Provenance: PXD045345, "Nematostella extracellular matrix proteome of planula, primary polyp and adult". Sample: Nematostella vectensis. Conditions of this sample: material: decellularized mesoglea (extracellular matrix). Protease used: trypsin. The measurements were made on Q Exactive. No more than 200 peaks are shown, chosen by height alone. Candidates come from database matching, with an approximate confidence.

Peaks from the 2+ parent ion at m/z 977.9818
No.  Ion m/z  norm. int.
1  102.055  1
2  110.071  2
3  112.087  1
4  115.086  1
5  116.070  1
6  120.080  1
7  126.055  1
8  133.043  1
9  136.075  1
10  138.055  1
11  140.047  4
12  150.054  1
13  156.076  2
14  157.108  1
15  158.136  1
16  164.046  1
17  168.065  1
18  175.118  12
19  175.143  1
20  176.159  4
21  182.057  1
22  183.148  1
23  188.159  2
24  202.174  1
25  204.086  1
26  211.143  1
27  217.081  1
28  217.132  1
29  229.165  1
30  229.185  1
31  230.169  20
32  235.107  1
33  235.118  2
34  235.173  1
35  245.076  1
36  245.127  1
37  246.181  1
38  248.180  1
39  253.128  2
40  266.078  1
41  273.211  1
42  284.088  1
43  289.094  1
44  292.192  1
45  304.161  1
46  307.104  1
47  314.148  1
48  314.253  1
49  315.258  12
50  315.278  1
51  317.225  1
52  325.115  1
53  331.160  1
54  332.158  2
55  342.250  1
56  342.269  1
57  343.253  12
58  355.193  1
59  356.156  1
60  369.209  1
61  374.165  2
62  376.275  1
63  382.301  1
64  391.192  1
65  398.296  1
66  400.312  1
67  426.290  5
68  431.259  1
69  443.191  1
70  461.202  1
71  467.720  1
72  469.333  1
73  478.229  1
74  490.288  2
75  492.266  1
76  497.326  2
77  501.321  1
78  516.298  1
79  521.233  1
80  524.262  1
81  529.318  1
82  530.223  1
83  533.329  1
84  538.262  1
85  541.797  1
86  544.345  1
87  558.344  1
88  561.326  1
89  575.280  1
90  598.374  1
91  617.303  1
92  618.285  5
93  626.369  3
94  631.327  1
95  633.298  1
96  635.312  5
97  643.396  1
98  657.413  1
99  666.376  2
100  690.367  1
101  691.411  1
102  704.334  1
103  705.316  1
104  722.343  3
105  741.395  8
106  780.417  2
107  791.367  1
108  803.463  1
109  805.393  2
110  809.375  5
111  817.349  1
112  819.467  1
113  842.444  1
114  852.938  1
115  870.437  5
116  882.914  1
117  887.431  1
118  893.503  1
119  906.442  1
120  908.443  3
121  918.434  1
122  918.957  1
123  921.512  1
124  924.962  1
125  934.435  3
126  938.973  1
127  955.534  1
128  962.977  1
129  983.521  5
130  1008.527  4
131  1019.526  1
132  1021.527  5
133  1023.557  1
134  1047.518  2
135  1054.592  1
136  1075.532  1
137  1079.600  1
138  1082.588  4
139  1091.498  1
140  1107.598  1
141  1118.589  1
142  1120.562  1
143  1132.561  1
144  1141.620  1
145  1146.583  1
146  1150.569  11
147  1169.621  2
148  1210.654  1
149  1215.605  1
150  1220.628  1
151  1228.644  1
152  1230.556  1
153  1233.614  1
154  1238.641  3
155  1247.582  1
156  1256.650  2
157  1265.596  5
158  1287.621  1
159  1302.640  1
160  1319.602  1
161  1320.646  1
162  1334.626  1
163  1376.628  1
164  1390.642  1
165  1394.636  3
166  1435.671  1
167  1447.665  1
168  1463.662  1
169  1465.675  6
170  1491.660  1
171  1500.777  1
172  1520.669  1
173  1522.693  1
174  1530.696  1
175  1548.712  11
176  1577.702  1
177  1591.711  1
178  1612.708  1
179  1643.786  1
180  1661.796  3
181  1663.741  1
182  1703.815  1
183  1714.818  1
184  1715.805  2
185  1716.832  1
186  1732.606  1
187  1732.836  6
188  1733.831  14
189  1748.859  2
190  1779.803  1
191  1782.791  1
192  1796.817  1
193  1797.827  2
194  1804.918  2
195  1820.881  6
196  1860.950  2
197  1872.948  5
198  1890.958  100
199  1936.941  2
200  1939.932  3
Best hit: [+229.1629]-LM[+15.9949]AEDELVSSPFSER (99%)
Modifications: a TMT 6/10/11-plex tag on the N-terminus and oxidation on M2 | Calculated monoisotopic mass: 1953.9556 Da | Precursor mass error: -3.4 ppm | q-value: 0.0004 | Species: Nematostella vectensis | Order not fixed by the main ion series: none
Labelled peaks: 102.055 = imm E; 112.087 = imm R-NH3; 120.080 = imm F; 157.108 = y1-H2O; 175.118 = y1; 230.169 = cleaved tag; 304.161 = y2; 314.148 = internal SPF-H2O; 315.258 = a1; 332.158 = internal SPF; 343.253 = b1; 374.165 = y3-NH3; 391.192 = y3; 426.290 = b2-CH4SO; 461.202 = internal PFSE; 490.288 = b2; 497.326 = b3-CH4SO; 521.233 = y4-NH3; 533.329 = a3; 538.262 = y4; 561.326 = b3; 617.303 = y5-H2O; 618.285 = y5-NH3; 626.369 = b4-CH4SO; 633.298 = y11 2+; 635.312 = y5; 690.367 = b4; 704.334 = y6-H2O; 705.316 = y6-NH3; 722.343 = y6; 741.395 = b5-CH4SO; 791.367 = y7-H2O; 805.393 = b5; 809.375 = y7; 870.437 = b6-CH4SO; 906.442 = a6; 908.443 = y8; 934.435 = b6; 983.521 = b7-CH4SO; 1019.526 = a7; 1021.527 = y9; 1047.518 = b7; 1082.588 = b8-CH4SO; 1118.589 = a8; 1132.561 = y10-H2O; 1146.583 = b8; 1150.569 = y10; 1169.621 = b9-CH4SO; 1215.605 = b9-H2O; 1233.614 = b9; 1247.582 = y11-H2O; 1256.650 = b10-CH4SO; 1265.596 = y11; 1302.640 = b10-H2O; 1320.646 = b10; 1376.628 = y12-H2O; 1394.636 = y12; 1447.665 = y13-H2O; 1465.675 = y13; 1500.777 = b12-CH4SO; 1548.712 = y14-CH4SO; 1612.708 = y14